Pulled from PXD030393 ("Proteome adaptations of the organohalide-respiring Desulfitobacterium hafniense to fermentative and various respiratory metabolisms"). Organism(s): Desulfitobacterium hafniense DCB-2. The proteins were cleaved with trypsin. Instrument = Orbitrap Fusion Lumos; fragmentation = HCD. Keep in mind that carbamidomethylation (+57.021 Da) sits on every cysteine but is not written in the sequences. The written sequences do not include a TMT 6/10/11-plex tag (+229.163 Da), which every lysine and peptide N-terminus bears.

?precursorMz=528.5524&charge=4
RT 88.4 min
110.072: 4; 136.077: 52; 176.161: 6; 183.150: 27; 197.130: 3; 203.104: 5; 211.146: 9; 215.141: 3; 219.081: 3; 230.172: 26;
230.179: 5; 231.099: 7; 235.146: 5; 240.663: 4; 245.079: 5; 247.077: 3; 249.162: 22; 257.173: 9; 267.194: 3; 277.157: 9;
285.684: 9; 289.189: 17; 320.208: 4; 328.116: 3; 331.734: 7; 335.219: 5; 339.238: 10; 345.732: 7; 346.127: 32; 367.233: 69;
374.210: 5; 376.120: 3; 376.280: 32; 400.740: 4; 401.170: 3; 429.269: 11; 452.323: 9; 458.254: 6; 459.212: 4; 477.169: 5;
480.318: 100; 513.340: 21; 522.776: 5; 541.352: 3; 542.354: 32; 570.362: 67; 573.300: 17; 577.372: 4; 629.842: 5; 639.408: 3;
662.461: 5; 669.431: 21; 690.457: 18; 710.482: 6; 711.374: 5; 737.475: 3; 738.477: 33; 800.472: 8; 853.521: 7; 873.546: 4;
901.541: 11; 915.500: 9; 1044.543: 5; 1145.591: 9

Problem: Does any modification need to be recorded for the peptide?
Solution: No, nothing to report.

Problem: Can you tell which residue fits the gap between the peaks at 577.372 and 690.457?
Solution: The gap equals 113.085 and corresponds to leucine or isoleucine (L/I), which has a residue mass of 113.084.

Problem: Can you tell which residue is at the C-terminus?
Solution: The residue is lysine (K).

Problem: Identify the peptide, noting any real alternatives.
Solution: HIPIYITEDMVGHK [99%]

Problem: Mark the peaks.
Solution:
ion	m/z
Imm-H	110.072
Imm-Y	136.077
internal-IP-CO	183.150
internal-IT-H2O	197.130
internal-TE-CO	203.104
internal-IP	211.146
internal-IT	215.141
internal-DM-CO	219.081
tag ion	230.172
internal-TE	231.099
b2++	240.663
internal-ED	245.079
internal-DM	247.077
internal-IY-CO	249.162
y2++	257.173
internal-IY	277.157
y3++	285.684
b3++	289.189
internal-TED-H2O	328.116
y4++	335.219
a1	339.238
b4++	345.732
internal-TED	346.127
b1	367.233
internal-PIY	374.210
internal-EDM	376.120
y1	376.280
y5++	400.740
a2	452.323
y6++	458.254
internal-ITED	459.212
internal-TEDM	477.169
b2	480.318
y2	513.340
y7++	522.776
y3	570.362
y8++	573.300
b3	577.372
y9++	629.842
a4	662.461
y4	669.431
b4	690.457
y10++	711.374
y5	800.472
b5	853.521
y6	915.500
y7	1044.543
y8	1145.591

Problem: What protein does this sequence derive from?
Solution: Small ribosomal subunit protein uS19 (rpsS, B8G1X0), residues 57 to 70.

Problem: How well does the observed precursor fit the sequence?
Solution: Taking 528.5485 as the calculated m/z, the error equals +7.3 ppm.